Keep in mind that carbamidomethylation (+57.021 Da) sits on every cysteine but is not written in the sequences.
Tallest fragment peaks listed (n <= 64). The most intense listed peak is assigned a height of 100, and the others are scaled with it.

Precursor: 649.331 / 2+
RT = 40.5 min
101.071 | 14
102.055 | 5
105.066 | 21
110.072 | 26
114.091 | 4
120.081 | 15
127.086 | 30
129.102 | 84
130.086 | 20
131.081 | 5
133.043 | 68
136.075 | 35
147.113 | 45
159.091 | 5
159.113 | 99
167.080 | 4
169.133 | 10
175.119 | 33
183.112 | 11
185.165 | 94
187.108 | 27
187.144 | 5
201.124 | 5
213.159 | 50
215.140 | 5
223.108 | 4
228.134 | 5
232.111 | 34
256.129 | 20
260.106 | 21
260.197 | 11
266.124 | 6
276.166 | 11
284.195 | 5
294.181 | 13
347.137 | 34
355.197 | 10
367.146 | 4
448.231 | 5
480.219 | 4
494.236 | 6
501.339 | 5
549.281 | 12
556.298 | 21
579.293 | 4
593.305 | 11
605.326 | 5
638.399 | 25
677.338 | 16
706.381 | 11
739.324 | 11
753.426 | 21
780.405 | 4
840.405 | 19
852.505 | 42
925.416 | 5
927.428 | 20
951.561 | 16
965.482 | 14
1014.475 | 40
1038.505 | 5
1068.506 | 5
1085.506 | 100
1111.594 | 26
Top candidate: VIASSYQTCLR (confident, 99%)
Mods: only the fixed ones; Molecular formula: C55H92N16O18S; Intensity explained: 38%; Bond coverage: 8 of 10; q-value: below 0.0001; Measured neutral mass: 1296.647 Da; Stretches of unproven order: V1-I2, C9-L10
Explained peaks:
101.071 | 14 (imm Q)
102.055 | 5 (unknown)
105.066 | 21 (unknown)
110.072 | 26 (unknown)
114.091 | 4 (unknown)
120.081 | 15 (unknown)
127.086 | 30 (unknown)
129.102 | 84 (unknown)
130.086 | 20 (unknown)
131.081 | 5 (unknown)
133.043 | 68 (imm C(cam))
136.075 | 35 (imm Y)
147.113 | 45 (unknown)
159.091 | 5 (unknown)
159.113 | 99 (unknown)
167.080 | 4 (unknown)
169.133 | 10 (unknown)
175.119 | 33 (y1)
183.112 | 11 (unknown)
185.165 | 94 (a2)
187.108 | 27 (unknown)
187.144 | 5 (unknown)
201.124 | 5 (unknown)
213.159 | 50 (b2)
215.140 | 5 (unknown)
223.108 | 4 (unknown)
228.134 | 5 (unknown)
232.111 | 34 (unknown)
256.129 | 20 (unknown)
260.106 | 21 (unknown)
260.197 | 11 (unknown)
266.124 | 6 (unknown)
276.166 | 11 (unknown)
284.195 | 5 (b3)
294.181 | 13 (unknown)
347.137 | 34 (unknown)
355.197 | 10 (unknown)
367.146 | 4 (unknown)
448.231 | 5 (y3)
480.219 | 4 (unknown)
494.236 | 6 (unknown)
501.339 | 5 (unknown)
549.281 | 12 (y4)
556.298 | 21 (unknown)
579.293 | 4 (unknown)
593.305 | 11 (unknown)
605.326 | 5 (unknown)
638.399 | 25 (unknown)
677.338 | 16 (y5)
706.381 | 11 (unknown)
739.324 | 11 (unknown)
753.426 | 21 (unknown)
780.405 | 4 (unknown)
840.405 | 19 (y6)
852.505 | 42 (unknown)
925.416 | 5 (unknown)
927.428 | 20 (y7)
951.561 | 16 (unknown)
965.482 | 14 (unknown)
1014.475 | 40 (y8)
1038.505 | 5 (unknown)
1068.506 | 5 (unknown)
1085.506 | 100 (y9)
1111.594 | 26 (unknown)

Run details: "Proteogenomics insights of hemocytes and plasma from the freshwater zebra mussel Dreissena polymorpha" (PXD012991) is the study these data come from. This sample is of Dreissena polymorpha origin. The proteins had been digested by trypsin. The instrument in this experiment was Q Exactive.